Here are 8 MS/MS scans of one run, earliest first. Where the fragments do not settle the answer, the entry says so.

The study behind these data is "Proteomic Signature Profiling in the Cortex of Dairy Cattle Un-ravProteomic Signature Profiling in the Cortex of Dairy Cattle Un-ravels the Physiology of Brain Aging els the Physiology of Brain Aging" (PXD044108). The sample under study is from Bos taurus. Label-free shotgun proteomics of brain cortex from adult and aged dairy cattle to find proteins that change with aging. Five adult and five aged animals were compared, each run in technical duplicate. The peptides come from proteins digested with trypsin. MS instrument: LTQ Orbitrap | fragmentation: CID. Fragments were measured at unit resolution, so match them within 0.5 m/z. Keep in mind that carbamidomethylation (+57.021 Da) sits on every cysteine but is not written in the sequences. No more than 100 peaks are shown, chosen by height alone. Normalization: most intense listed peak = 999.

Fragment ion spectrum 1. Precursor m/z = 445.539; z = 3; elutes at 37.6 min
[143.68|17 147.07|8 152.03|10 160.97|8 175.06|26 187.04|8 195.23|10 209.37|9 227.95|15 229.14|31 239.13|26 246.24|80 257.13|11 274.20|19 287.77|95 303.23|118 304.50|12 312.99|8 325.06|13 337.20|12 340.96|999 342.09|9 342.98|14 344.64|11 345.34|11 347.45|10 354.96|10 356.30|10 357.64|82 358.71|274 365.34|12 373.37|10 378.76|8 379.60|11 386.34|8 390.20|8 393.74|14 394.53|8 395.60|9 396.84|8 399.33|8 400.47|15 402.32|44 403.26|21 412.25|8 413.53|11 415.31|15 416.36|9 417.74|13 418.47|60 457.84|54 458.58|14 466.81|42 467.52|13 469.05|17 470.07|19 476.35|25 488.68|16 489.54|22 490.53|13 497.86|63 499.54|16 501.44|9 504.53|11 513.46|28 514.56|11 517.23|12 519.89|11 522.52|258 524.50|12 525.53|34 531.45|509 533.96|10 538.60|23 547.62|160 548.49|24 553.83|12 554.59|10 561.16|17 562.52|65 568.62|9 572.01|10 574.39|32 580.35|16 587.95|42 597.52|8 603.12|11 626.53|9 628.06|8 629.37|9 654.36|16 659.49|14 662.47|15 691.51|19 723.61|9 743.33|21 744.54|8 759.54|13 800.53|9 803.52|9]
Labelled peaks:
- y1, 175.06
- a2, 246.24
- y5++, 287.77
- y2, 303.23
- y7++, 402.32
- y3, 418.47
- y8-H2O++, 457.84
- y8++, 466.81
- y9-H2O++, 522.52
- y9++, 531.45
- y5, 574.39
- y10++, 587.95
- b6-H2O, 743.33
Putative peptide: CIEENN(deam)GVDKR (60%); else CLEEN(deam)NGVDKR (25%); else CIEEN(deam)NGVDKR (15%)
Measured neutral mass: 1333.595 Da

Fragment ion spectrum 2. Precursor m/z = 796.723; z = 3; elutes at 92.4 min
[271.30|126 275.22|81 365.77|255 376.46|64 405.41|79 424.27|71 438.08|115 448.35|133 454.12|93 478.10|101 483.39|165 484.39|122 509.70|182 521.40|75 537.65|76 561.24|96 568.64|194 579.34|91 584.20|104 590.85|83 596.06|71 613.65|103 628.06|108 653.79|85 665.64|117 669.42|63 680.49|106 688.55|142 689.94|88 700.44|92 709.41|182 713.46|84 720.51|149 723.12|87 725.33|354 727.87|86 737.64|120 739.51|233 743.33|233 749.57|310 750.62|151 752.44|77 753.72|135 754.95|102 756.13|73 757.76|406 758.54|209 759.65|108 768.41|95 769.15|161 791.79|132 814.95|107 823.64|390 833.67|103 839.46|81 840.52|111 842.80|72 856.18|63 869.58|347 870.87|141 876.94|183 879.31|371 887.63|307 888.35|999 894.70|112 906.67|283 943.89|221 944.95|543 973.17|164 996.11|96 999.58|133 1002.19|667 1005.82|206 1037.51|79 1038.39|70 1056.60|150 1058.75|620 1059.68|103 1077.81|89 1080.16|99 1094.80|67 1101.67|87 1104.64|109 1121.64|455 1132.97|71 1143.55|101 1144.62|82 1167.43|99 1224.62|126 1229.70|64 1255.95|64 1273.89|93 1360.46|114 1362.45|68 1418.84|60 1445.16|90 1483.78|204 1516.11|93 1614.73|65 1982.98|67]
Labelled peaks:
- y2, 275.22
- y6, 688.55
- y13++, 709.41
- b7-NH3, 725.33
- y14++, 757.76
- y15++, 823.64
- b17-H2O++, 876.94
- y8, 887.63
- y16++, 888.35
- b18++, 943.89
- y17++, 944.95
- y19++, 1058.75
- y21++, 1143.55
- b19-NH3, 1982.98
Putative peptide: TGLNNLEMPTKEGDQAADNLQK isolated at M+1 (45%); else TGLNN(deam)LEMPTKEGDQAADNLQK (30%); else TGLN(deam)NLEMPTKEGDQAADNLQK (20%)
The 1 Da shift has two readings: isotope or deamidation.
Organism: Bos taurus | Measured neutral mass: 2387.147 Da (M+1 peak)

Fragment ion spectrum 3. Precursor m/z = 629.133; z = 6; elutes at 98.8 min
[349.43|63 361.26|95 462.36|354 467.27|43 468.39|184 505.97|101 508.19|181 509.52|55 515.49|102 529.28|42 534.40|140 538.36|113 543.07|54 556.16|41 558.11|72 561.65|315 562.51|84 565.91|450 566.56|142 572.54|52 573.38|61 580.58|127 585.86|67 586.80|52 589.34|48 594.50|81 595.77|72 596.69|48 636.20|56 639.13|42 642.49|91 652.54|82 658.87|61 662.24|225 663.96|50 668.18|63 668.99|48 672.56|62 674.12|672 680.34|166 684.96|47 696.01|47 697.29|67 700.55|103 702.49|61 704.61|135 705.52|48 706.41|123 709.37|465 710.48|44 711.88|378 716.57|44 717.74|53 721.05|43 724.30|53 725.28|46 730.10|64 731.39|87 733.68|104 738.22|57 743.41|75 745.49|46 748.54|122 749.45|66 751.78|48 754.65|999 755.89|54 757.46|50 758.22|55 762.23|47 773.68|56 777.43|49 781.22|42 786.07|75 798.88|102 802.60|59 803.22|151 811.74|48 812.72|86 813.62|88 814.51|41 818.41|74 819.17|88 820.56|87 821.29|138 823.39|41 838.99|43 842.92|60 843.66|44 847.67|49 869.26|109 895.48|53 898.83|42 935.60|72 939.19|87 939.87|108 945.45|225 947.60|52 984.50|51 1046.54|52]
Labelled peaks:
- y4, 462.36
- y8++, 468.39
- b10++ or y5, 561.65
- b18+++, 674.12
- y6-H2O, 706.41
- b19+++, 711.88
- b20+++ or y14++, 754.65
- b24+++, 869.26
- y8, 935.60
Putative peptide: HGGYKPTDEHKTDLNPDNLQGGDDLDPNYVLSSR isolated at M+2 (45%); else HGGYKPTDEHKTDLNPDN(deam)LQGGDDLDPNYVLSSR isolated at M+1 (20%); else HGGYKPTDEHKTDLN(deam)PDNLQGGDDLDPNYVLSSR isolated at M+1 (20%); else other (15%)
The 1 Da shift has two readings: isotope or deamidation.
Organism: Bos taurus | Measured neutral mass: 3768.754 Da (M+2 peak)

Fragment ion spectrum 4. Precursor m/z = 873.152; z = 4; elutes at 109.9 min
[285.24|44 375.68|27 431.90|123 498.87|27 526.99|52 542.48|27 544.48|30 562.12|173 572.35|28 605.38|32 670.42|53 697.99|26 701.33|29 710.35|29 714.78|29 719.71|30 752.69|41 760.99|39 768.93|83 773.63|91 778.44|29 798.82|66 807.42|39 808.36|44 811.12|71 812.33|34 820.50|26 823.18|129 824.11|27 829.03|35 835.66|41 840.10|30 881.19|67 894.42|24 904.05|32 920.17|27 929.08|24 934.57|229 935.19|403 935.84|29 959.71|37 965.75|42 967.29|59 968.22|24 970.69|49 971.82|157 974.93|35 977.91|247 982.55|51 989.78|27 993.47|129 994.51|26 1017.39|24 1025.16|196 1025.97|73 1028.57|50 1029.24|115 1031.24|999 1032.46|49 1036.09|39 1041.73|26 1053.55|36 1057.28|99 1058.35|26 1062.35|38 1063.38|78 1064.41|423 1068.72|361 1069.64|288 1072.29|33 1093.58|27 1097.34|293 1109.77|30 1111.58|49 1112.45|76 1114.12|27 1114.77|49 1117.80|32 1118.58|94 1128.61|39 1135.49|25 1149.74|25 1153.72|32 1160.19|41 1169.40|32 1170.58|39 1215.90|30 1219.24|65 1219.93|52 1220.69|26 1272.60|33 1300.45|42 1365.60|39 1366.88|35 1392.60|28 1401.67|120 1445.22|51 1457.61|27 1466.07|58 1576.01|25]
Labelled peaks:
- y3 or y7++, 431.90
- y25+++, 935.19
- y26-H2O+++, 971.82
- y26+++, 977.91
- y17++, 993.47
- y27-H2O+++, 1025.16
- b9, 1029.24
- y27+++, 1031.24
- y28+++, 1064.41
- y29+++, 1097.34
- y25++, 1401.67
- y26++, 1466.07
Putative peptide: VTVVCEPEDYAAVASEMQ(deam)DSDSKDTSLETRR (50%); else VTVVCEPEDYAAVASEMQDSDSKDTSLETR(cit)R (15%); else other (35%)
Localization is not certain.
Measured neutral mass: 3488.579 Da

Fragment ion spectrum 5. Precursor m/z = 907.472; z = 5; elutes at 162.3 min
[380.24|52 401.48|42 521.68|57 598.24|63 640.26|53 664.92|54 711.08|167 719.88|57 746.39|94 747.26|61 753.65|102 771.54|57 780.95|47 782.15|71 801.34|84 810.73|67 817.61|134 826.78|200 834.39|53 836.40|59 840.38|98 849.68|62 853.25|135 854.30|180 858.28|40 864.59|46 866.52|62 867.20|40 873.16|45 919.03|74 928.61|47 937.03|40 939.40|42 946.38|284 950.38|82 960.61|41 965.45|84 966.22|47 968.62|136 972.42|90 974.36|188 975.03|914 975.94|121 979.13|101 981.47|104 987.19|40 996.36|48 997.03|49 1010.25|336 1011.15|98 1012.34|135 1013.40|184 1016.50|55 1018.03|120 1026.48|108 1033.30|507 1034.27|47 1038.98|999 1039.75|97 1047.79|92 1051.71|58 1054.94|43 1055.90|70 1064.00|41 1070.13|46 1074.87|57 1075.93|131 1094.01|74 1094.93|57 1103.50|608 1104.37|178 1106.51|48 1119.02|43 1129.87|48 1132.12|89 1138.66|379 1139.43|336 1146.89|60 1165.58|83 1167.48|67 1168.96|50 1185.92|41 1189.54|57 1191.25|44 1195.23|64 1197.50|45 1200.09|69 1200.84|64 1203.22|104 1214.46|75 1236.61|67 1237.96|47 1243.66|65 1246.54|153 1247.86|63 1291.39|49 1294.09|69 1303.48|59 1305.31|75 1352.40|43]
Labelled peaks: none made
Putative peptide: no confident match
Measured neutral mass: 4532.324 Da

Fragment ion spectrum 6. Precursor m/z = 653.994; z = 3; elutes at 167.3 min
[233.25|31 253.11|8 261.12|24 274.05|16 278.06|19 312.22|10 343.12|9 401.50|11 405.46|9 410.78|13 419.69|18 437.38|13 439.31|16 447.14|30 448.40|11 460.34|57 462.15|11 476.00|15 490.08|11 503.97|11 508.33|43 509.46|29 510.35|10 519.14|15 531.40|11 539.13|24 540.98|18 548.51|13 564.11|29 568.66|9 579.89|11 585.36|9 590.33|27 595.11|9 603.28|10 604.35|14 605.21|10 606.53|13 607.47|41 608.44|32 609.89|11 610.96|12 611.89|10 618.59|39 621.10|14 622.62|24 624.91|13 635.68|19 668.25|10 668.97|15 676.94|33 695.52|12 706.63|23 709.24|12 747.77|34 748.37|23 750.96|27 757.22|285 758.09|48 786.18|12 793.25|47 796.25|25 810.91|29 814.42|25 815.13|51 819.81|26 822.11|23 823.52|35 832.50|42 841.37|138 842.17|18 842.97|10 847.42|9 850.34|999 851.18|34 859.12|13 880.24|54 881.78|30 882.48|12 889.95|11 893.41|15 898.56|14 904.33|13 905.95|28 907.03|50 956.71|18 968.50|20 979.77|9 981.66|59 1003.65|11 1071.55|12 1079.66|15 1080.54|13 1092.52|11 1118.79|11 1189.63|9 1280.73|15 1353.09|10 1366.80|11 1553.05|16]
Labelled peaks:
- a2, 233.25
- b4, 447.14
- y4, 508.33
- y5-NH3, 590.33
- y5, 607.47
- b11++, 676.94
- y12++, 757.22
- y6, 793.25
- y13++, 814.42
- b14-H2O++, 832.50
- y14++, 850.34
- y7, 880.24
- y8, 981.66
Putative peptide: FLADFRDLTSWVTEMK isolated at M+1 (80%); else other (20%)
Measured neutral mass: 1958.960 Da (M+1 peak)

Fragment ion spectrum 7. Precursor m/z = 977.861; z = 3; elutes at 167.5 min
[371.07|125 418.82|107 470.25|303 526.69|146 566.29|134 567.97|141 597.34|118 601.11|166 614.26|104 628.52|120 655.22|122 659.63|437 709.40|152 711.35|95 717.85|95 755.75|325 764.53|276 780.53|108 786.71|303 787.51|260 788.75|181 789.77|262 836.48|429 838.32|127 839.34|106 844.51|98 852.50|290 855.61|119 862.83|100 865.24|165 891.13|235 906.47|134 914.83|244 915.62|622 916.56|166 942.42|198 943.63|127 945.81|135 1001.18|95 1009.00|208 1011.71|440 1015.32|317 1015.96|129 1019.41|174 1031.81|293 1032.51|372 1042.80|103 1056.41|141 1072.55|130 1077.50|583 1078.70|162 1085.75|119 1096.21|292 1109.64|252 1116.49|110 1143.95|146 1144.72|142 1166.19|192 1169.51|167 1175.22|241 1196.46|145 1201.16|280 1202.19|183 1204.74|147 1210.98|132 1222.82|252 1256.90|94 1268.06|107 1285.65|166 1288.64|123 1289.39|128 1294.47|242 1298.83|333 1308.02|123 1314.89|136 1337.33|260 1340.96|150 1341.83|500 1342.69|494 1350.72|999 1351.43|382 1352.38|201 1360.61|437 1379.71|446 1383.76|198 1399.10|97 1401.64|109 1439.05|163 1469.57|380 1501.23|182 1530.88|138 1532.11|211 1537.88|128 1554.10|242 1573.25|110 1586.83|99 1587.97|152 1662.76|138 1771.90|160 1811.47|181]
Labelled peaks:
- b4, 470.25
- y6, 659.63
- b7-NH3, 780.53
- y15++, 786.71
- y16++, 836.48
- b17++, 844.51
- y18++, 915.62
- b20++, 1009.00
- y9, 1015.32
- b9, 1031.81
- y20++, 1032.51
- b10-NH3, 1085.75
- y23++, 1175.22
- b23++, 1201.16
- b24-H2O++, 1256.90
- b25++, 1294.47
- b26-H2O++ or b13-H2O, 1341.83
- b26++, 1350.72
- b27++, 1379.71
- b16, 1586.83
Putative peptide: QIVEILTAYASAVGIGTTQVQQ(deam)QEGLGR (30%); else QIVEILTAYASAVGIGTTQVQ(deam)QQEGLGR (20%); else Q(deam)IVEILTAYASAVGIGTTQVQQQEGLGR (15%); else QIVEILTAYASAVGIGTTQ(deam)VQQQEGLGR (5%); else other (30%)
Localization is not certain.
Measured neutral mass: 2930.561 Da

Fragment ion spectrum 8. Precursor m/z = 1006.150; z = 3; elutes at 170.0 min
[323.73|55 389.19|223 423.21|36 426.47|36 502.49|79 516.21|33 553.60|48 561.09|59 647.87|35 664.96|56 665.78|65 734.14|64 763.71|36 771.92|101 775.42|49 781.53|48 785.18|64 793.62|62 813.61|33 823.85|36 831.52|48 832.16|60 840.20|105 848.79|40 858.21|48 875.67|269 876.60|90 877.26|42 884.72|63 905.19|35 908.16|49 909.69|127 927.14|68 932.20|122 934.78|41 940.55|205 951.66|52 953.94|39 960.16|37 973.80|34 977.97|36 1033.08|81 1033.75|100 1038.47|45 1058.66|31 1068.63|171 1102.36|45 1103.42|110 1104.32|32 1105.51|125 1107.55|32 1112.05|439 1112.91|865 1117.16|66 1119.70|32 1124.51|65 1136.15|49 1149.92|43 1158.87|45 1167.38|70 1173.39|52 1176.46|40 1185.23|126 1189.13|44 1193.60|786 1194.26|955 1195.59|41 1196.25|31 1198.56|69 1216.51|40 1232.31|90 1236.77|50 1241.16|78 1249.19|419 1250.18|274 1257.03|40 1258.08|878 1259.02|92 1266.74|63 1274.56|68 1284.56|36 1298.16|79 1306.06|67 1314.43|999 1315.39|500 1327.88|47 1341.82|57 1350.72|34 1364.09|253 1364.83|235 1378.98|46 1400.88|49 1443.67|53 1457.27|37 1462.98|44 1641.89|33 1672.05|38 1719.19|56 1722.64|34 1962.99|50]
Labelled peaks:
- b3, 389.19
- y3, 423.21
- b4, 502.49
- b6-H2O, 775.42
- b6, 793.62
- y14++, 840.20
- y15++, 875.67
- y7 or y23+++, 909.69
- b8, 951.66
- y17++, 1033.08
- y18++, 1068.63
- y19-H2O++ or y19-NH3++, 1103.42
- y9, 1107.55
- y19++, 1112.05
- y20++, 1193.60
- y21++, 1258.08
- b10, 1266.74
- y22++, 1314.43
- y23++, 1364.09
- y11, 1364.83
- b23++, 1378.98
Putative peptide: CEVLQYSAWEAQDAEKVVEDIEYLK isolated at M+1 (60%); else CEVLQYSAWEAQ(deam)DAEKVVEDIEYLK (35%); else CEVLQ(deam)YSAWEAQDAEKVVEDIEYLK (5%)
The 1 Da shift has two readings: isotope or deamidation.
Organism: Bos taurus | Measured neutral mass: 3015.428 Da (M+1 peak)